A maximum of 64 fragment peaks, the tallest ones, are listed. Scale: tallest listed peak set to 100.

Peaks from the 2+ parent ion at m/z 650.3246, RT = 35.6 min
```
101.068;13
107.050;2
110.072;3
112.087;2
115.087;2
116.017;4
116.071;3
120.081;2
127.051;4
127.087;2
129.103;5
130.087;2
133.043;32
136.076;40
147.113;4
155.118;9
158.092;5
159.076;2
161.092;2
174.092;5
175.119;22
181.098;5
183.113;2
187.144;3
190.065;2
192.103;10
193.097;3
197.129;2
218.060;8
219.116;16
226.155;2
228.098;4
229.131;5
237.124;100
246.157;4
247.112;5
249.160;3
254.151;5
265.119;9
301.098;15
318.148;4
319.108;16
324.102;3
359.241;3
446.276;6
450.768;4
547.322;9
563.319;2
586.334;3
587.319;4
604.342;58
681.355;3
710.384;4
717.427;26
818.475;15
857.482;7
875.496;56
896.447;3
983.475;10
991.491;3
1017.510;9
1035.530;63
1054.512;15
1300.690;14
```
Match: TYC[Carbamidomethyl]GTIGTSIAR
Match probability: 99%
Formula: C54H90N16O19S
Monoisotopic mass: 1298.6289 Da
Matched intensity: 74%
Cleavages seen: 10 of 11
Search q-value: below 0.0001
Observed mass: 1298.635 Da
Order not shown by the fragments: T1-Y2
Marked peaks:
y1	175.119
y2	246.157
y3	359.241
y4	446.276
y5	547.322
y6	604.342
y7	717.427
y8	818.475
y9	875.496
y10	1035.530
b2	265.119
y1-17	158.092
y2-17	229.131
y6-18	586.334
y6-17	587.319
y9-18	857.482
y10-18	1017.510
a2	237.124
int(GT)	159.076
int(C[Carbamidomethyl]G-28)	190.065
int(C[Carbamidomethyl]G)	218.060
int(C[Carbamidomethyl]GT-18)	301.098
int(C[Carbamidomethyl]GT)	319.108
int(YC[Carbamidomethyl])	324.102
R-17 immonium	112.087
C(cam) immonium	133.043
Y immonium	136.076

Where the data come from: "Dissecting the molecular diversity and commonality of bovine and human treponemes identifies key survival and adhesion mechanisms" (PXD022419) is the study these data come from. Recorded for this sample: material: cell pellet. The proteins underwent trypsin digestion. Acquisition was done on Q Exactive.